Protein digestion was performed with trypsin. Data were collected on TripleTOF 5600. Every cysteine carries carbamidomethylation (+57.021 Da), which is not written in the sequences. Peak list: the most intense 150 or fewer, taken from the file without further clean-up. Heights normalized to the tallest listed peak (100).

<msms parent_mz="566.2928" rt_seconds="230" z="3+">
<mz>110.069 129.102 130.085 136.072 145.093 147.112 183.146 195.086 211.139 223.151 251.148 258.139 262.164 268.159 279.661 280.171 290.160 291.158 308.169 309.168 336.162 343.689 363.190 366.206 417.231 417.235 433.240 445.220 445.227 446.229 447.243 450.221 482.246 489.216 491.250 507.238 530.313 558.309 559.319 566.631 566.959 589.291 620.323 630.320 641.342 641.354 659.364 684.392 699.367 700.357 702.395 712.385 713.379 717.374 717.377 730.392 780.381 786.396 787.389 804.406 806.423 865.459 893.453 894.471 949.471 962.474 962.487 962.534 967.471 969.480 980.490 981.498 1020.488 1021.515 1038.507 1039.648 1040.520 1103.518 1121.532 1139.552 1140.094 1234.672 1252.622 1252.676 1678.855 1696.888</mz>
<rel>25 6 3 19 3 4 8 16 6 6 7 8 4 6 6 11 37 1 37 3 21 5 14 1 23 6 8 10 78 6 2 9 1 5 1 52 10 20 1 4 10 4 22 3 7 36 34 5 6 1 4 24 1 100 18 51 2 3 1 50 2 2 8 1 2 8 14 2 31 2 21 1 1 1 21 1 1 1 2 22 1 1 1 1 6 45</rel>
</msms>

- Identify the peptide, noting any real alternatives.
  HGIHITAYSPLGSSEK [near certain, 99%]

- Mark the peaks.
  imm. H	110.069
y1-H2O	129.102
y1-NH3	130.085
y1	147.112
b2	195.086
int. IH	251.148
y2-H2O	258.139
b5^2+	279.661
a3	280.171
b3-H2O	290.160
b3	308.169
y3	363.190
a4	417.235
b4	445.227
b4 13C	446.229
b8^2+	447.243
y4	450.221
y5	507.238
a5	530.313
b5	558.309
y6	620.323
b6-H2O	641.354
b6	659.364
y7-H2O	699.367
y7-NH3	700.357
b7-H2O	712.385
y7	717.377
b7	730.392
y8-H2O	786.396
y8-NH3	787.389
y8	804.406
a8	865.459
b8	893.453
y9-H2O	949.471
b9-H2O	962.487
y9	967.471
b9	980.490
b9 13C	981.498
y10-H2O	1020.488
y10	1038.507
y11-H2O	1121.532
y11	1139.552
y12	1252.622